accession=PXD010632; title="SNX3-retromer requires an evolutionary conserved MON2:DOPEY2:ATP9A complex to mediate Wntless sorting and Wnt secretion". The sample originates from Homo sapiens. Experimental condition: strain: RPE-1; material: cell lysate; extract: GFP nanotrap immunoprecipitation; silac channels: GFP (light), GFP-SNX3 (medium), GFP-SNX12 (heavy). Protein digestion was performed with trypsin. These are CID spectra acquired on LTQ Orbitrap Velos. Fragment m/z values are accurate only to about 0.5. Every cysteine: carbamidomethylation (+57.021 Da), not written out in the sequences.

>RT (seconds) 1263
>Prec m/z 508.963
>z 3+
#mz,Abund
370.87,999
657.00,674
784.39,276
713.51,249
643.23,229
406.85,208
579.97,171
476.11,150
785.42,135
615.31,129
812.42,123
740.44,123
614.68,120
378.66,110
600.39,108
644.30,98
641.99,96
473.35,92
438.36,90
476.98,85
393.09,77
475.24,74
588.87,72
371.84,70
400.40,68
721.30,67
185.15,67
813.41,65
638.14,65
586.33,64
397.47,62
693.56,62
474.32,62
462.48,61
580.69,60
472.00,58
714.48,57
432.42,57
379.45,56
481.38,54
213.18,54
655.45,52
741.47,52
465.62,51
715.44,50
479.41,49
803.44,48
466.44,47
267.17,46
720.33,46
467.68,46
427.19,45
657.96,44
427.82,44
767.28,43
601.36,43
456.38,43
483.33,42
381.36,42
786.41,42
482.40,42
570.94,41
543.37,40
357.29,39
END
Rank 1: VLK(+8.01)QVHPDTGISSK(+8.01)
Probability correct: 99%
Chemical formula: C54[13C]12H113N15[15N]4O21
Monoisotopic mass: 1523.8642 Da
Matched intensity: 31%
Backbone bonds with an ion: 5 of 13
Order taken from the database: Q4-H6, P7-D8, T9-K14
Fragment annotation: y12 2+ (657.00); b6 or y13 2+ (713.51); y8 2+ (406.85); y11-H2O 2+ (579.97); y13 3+ (476.11); y8 (812.42); y6 (600.39); y12 3+ (438.36); y11 2+ (588.87); a2 (185.15); y8 isotope (813.41); b2 (213.18); y6 isotope (601.36)